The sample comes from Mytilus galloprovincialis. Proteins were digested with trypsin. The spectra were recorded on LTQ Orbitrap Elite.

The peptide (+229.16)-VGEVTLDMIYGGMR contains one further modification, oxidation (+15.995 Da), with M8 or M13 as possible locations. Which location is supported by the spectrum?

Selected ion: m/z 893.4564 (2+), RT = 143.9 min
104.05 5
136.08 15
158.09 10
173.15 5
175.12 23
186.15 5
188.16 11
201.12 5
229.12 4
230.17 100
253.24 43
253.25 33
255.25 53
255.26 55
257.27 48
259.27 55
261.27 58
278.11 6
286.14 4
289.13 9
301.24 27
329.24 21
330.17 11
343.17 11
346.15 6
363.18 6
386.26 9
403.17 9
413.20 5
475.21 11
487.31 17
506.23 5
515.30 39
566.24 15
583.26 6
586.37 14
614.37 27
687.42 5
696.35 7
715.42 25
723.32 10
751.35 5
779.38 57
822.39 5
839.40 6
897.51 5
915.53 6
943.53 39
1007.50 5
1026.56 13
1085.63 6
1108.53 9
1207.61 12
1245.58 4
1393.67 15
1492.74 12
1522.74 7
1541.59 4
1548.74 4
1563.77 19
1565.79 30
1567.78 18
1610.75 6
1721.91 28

When tested against y3 at 363.18, y5 at 583.26 and y6 at 696.35, the placement at M8 holds and the placement at M13 does not. The modification is on M8: (+229.16)-VGEVTLDM(+15.99)IYGGMR.

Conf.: secure, 99%
Explained peaks:
immonium M: 104.05
immonium Y: 136.08
y1-NH3: 158.09
y1: 175.12
intact tag: 230.17
int(YGG): 278.11
int(GEV): 286.14
y2-NH3: 289.13
a1: 301.24
b1: 329.24
int(EVT): 330.17
y3-NH3: 346.15
y3: 363.18
b2: 386.26
y4-NH3: 403.17
a3: 487.31
b3: 515.30
y5-NH3: 566.24
y5: 583.26
a4: 586.37
b4: 614.37
a5: 687.42
y6: 696.35
b5: 715.42
y7-CH4SO: 779.38
a7: 915.53
b7: 943.53
y9-CH4SO: 1007.50
y11-CH4SO: 1207.61
y13-CH4SO: 1393.67